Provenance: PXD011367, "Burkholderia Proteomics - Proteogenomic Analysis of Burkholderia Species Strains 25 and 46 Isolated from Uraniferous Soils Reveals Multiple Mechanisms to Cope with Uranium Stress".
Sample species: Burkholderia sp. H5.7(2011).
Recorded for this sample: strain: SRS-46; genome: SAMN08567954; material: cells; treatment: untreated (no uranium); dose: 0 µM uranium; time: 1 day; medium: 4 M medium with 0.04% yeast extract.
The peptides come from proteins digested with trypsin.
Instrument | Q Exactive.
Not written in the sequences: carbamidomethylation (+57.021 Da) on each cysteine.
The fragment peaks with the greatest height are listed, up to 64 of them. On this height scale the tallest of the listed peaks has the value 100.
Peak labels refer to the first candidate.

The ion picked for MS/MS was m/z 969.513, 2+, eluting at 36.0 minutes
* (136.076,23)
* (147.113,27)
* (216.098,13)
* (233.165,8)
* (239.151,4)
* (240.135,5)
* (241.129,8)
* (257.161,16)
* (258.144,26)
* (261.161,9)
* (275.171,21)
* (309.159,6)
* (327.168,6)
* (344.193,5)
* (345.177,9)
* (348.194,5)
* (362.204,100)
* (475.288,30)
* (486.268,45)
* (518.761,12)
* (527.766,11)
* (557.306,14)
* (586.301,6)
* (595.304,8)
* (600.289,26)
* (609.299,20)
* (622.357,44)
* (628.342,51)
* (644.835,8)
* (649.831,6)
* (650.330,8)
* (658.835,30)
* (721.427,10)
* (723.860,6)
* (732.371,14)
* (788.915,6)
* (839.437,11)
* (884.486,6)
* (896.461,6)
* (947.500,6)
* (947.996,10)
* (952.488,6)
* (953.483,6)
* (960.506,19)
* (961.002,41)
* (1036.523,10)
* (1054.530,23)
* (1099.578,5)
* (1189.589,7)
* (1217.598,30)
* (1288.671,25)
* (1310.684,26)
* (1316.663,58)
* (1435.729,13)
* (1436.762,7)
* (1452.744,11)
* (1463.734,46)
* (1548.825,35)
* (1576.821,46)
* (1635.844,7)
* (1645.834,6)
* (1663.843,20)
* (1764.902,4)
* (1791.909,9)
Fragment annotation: 147.113: y1+ | 275.171: y2+ | 362.204: y3+ | 475.288: y4+ | 622.357: y5+ | 721.427: y6+ | 884.486: y7+ | 1099.578: y10+ | 1310.684: y12+ | 1452.744: y14+ | 486.268: b4+ | 557.306: b5+ | 628.342: b6+ | 839.437: b8+ | 896.461: b9+ | 953.483: b10+ | 1054.530: b11+ | 527.766: b11++ | 1217.598: b12+ | 609.299: b12++ | 1316.663: b13+ | 658.835: b13++ | 1463.734: b14+ | 732.371: b14++ | 1576.821: b15+ | 788.915: b15++ | 1663.843: b16+ | 1791.909: b17+ | 257.161: y2-H2O+ | 258.144: y2-NH3+ | 344.193: y3-H2O+ | 345.177: y3-NH3+ | 1435.729: y14-NH3+ | 241.129: b2-NH3+ | 1036.523: b11-H2O+ | 518.761: b11-H2O++ | 600.289: b12-H2O++ | 649.831: b13-H2O++ | 723.860: b14-NH3++ | 1645.834: b16-H2O+ | 1288.671: a13+ | 1548.825: a15+ | 1635.844: a16+ | 960.506: precursor-H2O++ | 961.002: precursor-NH3++ | 216.098: int. SQ | 233.165: int. FI-CO | 240.135: int. AAP | 261.161: int. FI | 348.194: int. FIS | 136.076: Imm-Y | 650.330: b13-H2O++ 13C
Candidate sequences:
- TRLDAAPNGGTYVFISQK: 99%
Modified residues: none | Formula: C86H136N24O27 | Monoisotopic mass: 1937.0007 Da | Measured neutral mass: 1937.011 Da | Residues whose order the peaks leave open: T1-D4, P7-N8